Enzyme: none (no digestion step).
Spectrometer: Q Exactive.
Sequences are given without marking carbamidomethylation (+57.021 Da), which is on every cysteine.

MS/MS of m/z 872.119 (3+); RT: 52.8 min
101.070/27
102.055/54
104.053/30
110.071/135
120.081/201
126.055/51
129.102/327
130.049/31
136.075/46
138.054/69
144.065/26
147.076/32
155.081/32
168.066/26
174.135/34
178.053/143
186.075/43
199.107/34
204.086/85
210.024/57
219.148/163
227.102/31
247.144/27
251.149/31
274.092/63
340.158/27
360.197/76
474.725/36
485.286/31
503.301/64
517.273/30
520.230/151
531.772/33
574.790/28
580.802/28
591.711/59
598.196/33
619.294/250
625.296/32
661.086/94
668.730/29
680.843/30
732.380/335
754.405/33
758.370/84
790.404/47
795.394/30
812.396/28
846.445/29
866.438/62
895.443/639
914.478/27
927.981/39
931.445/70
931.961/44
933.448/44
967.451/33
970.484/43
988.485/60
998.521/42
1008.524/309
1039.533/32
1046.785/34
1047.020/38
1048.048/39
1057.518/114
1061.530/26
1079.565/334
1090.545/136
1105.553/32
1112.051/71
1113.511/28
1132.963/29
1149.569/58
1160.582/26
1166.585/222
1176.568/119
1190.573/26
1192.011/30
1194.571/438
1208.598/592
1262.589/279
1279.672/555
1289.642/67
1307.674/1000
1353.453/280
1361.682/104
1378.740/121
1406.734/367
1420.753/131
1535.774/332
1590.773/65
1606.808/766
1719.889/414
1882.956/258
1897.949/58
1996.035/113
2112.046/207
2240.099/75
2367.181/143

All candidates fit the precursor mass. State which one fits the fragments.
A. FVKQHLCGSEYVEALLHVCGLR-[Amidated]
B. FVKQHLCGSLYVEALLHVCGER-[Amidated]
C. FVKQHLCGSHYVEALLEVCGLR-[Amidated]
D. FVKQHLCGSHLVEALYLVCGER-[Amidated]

D - FVKQHLCGSHLVEALYLVCGER-[Amidated].

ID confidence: secure, 99%
Assigned peaks:
- 101.070: Q immonium
- 102.055: E immonium
- 110.071: H immonium
- 120.081: F immonium
- 136.075: Y immonium
- 174.135: y1
- 219.148: a2
- 247.144: b2
- 251.149: internal-HL
- 360.197: y3
- 485.286: b4-H2O
- 503.301: b4
- 520.230: y4
- 531.772: y9-NH3++
- 619.294: y5
- 732.380: y6
- 795.394: b14-NH3++
- 866.438: p-NH3+++
- 895.443: y7
- 931.445: y16++
- 970.484: b8
- 998.521: b17++
- 1008.524: y8
- 1048.048: b18++
- 1057.518: b9
- 1079.565: y9
- 1112.051: y19-NH3++
- 1166.585: a10
- 1176.568: b10-H2O
- 1194.571: b10
- 1208.598: y10
- 1279.672: a11
- 1289.642: b11-H2O
- 1307.674: b11
- 1378.740: a12
- 1406.734: b12
- 1420.753: y12
- 1535.774: b13
- 1606.808: b14
- 1719.889: b15
- 1882.956: b16
- 1996.035: b17
- 2112.046: y18
- 2240.099: y19